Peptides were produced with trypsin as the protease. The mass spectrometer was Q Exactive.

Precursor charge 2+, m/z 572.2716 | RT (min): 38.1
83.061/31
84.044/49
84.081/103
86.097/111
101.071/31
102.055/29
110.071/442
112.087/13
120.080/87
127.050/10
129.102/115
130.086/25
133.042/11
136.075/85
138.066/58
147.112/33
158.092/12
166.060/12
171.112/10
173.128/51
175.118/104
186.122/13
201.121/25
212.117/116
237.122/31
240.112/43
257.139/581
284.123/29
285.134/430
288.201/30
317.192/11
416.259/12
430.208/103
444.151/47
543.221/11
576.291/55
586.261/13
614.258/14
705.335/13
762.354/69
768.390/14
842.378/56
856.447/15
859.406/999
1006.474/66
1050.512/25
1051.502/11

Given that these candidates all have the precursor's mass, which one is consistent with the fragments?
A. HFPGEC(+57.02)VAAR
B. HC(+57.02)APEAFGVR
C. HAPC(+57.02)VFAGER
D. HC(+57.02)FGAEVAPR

Final answer: A, HFPGEC(+57.02)VAAR. How many b and y ions match? 10 for A, 2 for B, 2 for C and 2 for D.

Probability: 0.99
Assigned peaks: Imm-E-H2O 84.044, Imm-E 102.055, Imm-H 110.071, Imm-R-NH3 112.087, Imm-F 120.080, Imm-C(cam) 133.042, y1-NH3 158.092, int VA 171.112, y1 175.118, a2 257.139, int PGE 284.123, b2 285.134, y3 317.192, y4 416.259, y8²⁺ 430.208, int PGEC(+57.02) 444.151, int PGEC(+57.02)V 543.221, y5 576.291, int PGEC(+57.02)VA 614.258, y6 705.335, y7 762.354, y8-NH3 842.378, y8 859.406, y9 1006.474